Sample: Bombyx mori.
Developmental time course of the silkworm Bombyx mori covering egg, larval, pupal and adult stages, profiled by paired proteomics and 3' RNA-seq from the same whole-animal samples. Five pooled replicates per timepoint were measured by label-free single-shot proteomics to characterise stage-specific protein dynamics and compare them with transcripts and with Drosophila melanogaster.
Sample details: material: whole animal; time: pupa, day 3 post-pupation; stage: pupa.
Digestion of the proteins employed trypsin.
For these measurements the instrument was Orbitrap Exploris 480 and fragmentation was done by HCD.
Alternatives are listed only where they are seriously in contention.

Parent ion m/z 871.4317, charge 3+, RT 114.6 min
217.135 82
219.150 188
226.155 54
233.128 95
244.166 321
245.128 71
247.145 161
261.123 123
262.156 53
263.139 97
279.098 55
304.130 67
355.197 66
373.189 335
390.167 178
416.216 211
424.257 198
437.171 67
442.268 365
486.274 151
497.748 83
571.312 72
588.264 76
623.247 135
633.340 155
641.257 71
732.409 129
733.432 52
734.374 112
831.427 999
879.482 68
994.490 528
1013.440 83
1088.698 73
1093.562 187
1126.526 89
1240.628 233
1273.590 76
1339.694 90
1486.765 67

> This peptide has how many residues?
Its length is 22 residues.

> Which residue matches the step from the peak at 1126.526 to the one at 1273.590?
The two peaks differ by 147.064; this matches phenylalanine (F), residue mass 147.068.

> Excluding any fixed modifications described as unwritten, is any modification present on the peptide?
No, there is none to report.

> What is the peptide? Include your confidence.
GTYDGFPFQLFVFVYPYEPTPK (confidence 99%)

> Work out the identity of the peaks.
217.135 internal FP-28 | 219.150 internal FV-28 | 226.155 y2-18 | 233.128 internal YP-28 | 244.166 y2 | 245.128 internal FP | 247.145 internal FV | 261.123 internal YP | 263.139 internal VY | 279.098 internal YD | 304.130 b3-18 | 373.189 internal PFQ | 390.167 internal PYE | 416.216 y7^2 | 424.257 y4-18 | 437.171 b4 | 442.268 y4 | 486.274 internal PFQL | 497.748 y8^2 | 571.312 y5 | 588.264 internal PYEPT | 623.247 b6-18 | 633.340 internal PFQLF | 641.257 b6 | 732.409 internal PFQLFV | 734.374 y6 | 831.427 y7 | 994.490 y8 | 1013.440 b9 | 1093.562 y9 | 1126.526 b10 | 1240.628 y10 | 1273.590 b11 | 1339.694 y11 | 1486.765 y12

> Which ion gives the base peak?
Identity of m/z 831.427: y7 - the last 7 residues (PYEPTPK), charge 1+.

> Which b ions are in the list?
b4, b6, b9, b10 and b11.

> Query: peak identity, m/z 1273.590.
At m/z 1273.590: b11, corresponding to the first 11 residues (GTYDGFPFQLF), charge 1+.

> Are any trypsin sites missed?
None.